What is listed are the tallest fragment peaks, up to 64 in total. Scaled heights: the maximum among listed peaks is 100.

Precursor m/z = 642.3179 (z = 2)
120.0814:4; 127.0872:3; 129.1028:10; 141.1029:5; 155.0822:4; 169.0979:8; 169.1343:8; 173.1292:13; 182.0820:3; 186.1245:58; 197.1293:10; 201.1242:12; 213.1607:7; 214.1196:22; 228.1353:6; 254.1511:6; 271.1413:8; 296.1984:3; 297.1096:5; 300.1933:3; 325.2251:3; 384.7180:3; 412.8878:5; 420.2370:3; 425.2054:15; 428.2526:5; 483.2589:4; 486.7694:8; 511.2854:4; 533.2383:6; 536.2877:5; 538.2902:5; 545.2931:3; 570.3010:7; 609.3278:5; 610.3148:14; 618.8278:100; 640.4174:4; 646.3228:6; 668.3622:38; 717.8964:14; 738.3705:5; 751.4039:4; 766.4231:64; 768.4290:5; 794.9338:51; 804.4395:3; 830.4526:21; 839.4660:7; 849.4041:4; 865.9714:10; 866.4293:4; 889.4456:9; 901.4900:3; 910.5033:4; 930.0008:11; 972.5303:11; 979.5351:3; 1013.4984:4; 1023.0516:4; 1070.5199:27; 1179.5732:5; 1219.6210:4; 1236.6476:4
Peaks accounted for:
imm(F) 120.0814
y(1) 182.0820
a(2) 186.1245
b(2) 214.1196
b(3) 271.1413
y(2) 297.1096
y(3) 425.2054
int(ALKD) 428.2526
y(4) 538.2902
y(5) 609.3278
y(6) 738.3705
y(7)-NH3 849.4041
y(7) 866.4293
y(8) 1013.4984
y(9) 1070.5199
Assignment: NVGFQEALKDY (almost certain)
Modifications: none
Molecular formula: C58H86N14O19
Monoisotopic mass: 1282.6194 Da
Mass error: +1.5 ppm
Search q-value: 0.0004
Protein match: Beta-1,4-galactosyltransferase 1 (B4GALT1, P15291)
Stretches of unproven order: N1-V2

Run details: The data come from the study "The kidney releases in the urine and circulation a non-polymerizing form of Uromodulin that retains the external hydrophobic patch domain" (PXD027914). Origin (species): Homo sapiens. Sample conditions: method: Orbitrap Fusion Lumos, chymotrypsin digest, EThcD. The enzyme used for digestion was chymotrypsin. The technique used to fragment the peptides was HCD.